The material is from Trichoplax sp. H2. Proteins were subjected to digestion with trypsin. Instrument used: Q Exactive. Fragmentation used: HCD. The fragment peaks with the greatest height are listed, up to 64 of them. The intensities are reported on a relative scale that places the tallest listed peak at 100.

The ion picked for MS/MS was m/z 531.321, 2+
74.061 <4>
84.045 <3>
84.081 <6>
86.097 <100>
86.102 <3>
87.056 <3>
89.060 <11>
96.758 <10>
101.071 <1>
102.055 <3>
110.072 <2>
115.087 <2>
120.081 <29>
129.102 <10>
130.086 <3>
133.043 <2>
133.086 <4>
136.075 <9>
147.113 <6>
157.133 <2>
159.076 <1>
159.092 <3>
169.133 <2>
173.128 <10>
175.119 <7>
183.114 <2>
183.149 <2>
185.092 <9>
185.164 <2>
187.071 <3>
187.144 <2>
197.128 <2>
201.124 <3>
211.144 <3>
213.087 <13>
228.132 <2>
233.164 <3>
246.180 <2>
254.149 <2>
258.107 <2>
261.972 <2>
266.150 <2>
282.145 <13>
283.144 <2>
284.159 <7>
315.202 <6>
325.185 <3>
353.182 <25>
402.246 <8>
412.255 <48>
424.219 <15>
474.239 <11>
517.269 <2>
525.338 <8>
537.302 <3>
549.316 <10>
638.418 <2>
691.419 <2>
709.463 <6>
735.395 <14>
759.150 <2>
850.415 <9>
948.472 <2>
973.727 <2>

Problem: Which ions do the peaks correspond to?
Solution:
y1 147.113
y3 315.202
y4 412.255
y5 525.338
y6 638.418
y7 709.463
b3 282.145
b4 353.182
b5 424.219
b6 537.302
y1-H2O 129.102
y1-NH3 130.086
y2-NH3 201.124
a1 84.045
a2 183.114
a3 254.149
a4 325.185
internal-PPA 266.150
imm K-NH3 84.081
imm L/I 86.097
imm Q 101.071

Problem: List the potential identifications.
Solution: [-17.0265]-QVAAALIPPAK
P(correct): 99%
Close rivals: none in contention
Likely also present: IPDWFLNR [z=2] - y1 175.119, b2 211.144, y3 402.246, y4 549.316, y5 735.395, y6 850.415